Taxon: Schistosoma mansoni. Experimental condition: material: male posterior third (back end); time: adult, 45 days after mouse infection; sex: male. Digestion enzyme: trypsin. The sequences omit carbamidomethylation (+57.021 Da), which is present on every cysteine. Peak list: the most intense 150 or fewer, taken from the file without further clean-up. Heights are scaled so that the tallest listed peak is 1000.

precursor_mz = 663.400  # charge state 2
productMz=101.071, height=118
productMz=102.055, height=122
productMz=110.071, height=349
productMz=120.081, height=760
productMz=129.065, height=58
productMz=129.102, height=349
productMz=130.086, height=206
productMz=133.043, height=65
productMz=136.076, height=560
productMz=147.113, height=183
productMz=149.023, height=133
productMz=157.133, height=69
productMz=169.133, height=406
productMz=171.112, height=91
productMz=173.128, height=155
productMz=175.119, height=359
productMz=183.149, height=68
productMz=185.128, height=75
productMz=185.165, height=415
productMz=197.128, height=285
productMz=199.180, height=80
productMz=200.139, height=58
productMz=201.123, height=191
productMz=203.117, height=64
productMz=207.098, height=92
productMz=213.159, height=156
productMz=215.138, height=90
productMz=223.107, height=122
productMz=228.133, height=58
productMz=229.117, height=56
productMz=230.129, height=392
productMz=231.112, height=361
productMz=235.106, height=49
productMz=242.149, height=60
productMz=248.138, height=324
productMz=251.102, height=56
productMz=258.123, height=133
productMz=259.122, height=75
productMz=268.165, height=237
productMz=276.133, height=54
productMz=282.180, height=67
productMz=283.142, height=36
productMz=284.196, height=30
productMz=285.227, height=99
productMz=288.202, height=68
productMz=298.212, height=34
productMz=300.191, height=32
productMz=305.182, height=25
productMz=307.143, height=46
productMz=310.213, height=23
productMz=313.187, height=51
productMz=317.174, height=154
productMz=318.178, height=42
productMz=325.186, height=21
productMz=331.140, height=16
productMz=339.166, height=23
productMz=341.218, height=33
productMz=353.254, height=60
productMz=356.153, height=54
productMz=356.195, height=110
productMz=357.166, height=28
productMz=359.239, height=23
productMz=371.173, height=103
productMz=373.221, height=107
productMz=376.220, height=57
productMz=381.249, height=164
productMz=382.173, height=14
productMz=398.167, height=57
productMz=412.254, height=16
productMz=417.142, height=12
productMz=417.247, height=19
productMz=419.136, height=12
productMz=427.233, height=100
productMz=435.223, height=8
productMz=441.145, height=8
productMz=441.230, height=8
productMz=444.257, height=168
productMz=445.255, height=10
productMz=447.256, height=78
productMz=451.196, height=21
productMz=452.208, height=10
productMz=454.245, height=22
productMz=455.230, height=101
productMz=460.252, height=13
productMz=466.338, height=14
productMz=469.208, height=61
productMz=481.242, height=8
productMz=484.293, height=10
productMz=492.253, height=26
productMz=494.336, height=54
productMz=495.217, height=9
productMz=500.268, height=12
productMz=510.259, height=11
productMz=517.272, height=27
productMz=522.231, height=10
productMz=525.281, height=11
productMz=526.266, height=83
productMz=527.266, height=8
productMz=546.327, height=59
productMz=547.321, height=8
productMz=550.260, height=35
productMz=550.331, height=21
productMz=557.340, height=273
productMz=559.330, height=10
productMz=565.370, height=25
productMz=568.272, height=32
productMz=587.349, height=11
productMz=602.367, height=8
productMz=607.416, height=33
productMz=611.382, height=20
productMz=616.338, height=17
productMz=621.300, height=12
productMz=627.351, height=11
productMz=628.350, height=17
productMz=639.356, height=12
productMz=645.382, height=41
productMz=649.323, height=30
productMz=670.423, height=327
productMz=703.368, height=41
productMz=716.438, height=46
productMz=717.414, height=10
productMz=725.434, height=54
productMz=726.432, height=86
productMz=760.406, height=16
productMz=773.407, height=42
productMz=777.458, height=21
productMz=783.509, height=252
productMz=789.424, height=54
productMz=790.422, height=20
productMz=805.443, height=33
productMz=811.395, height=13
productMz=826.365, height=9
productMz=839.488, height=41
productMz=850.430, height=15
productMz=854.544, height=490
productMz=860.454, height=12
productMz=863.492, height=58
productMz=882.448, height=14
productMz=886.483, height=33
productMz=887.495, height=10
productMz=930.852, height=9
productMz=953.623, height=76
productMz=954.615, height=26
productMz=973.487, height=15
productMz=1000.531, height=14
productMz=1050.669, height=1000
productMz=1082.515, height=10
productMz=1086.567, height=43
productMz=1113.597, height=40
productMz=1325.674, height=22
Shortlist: {"QFPVALILAPTR": 0.99}
Modified residues: none
Monoisotopic mass: 1324.7867 Da
Measured neutral mass: 1324.785 Da
Peak assignments: 1050.669 = y10, 120.081 = imm(F), 854.544 = y8, 175.119 = y1, 670.423 = y6, 248.138 = a2, 557.340 = y5, 783.509 = y7, 268.165 = internal-PVA, 444.257 = y4, 381.249 = internal-PVAL, 258.123 = b2-H2O, 101.071 = a1, 356.195 = y3-NH3, 373.221 = y3, 455.230 = b4-NH3, 427.233 = y4-NH3, 526.266 = b5-NH3, 953.623 = y9, 282.180 = internal-LAP, 276.133 = b2, 494.336 = internal-PVALI, 298.212 = internal-ALI, 607.416 = internal-PVALIL, 284.196 = internal-VAL, 454.245 = b4-H2O, 639.356 = b6-NH3, 525.281 = b5-H2O, 527.266 = b5-NH3 isotope